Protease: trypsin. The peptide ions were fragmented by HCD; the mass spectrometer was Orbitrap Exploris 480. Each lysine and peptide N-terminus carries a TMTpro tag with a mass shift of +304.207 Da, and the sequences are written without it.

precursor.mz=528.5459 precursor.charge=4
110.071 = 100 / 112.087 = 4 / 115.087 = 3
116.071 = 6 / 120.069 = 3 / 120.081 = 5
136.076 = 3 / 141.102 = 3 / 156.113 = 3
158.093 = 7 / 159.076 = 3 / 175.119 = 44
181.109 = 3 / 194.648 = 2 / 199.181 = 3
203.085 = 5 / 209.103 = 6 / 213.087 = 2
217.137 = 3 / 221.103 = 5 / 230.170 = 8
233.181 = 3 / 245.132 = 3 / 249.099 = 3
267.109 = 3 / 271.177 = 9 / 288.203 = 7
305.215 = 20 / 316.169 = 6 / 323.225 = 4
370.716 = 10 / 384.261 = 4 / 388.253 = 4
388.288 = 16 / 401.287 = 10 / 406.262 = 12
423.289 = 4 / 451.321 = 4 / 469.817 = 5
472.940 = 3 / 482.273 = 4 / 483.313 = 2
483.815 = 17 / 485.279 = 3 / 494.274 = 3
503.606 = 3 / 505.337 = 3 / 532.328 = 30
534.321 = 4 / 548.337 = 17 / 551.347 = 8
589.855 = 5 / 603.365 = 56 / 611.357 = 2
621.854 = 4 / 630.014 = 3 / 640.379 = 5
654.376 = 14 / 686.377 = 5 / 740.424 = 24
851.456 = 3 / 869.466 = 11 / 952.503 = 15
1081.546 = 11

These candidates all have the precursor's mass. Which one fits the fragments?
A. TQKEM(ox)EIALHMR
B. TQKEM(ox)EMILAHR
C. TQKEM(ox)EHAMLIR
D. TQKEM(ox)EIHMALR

Best fit: C

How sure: confident, 99%
Peaks accounted for:
  110.071 imm(H)
  112.087 imm(R-NH3)
  158.093 y1-NH3
  175.119 y1
  181.109 int(HA-CO)
  203.085 int(AM)
  209.103 int(HA)
  217.137 int(ML-CO)
  245.132 int(ML)
  249.099 int(EH-H2O)
  267.109 int(EH)
  271.177 y2-NH3
  288.203 y2
  305.215 tag ion
  316.169 int(AML)
  370.716 y6^2
  384.261 y3-NH3
  401.287 y3
  406.262 b1
  483.815 b3^2
  503.606 b7^3
  532.328 y4
  534.321 b2
  548.337 b4^2
  603.365 y5
  621.854 b5^2
  686.377 b6^2
  740.424 y6
  851.456 y7-H2O
  869.466 y7
  952.503 y8-CH4SO
  1081.546 y9-CH4SO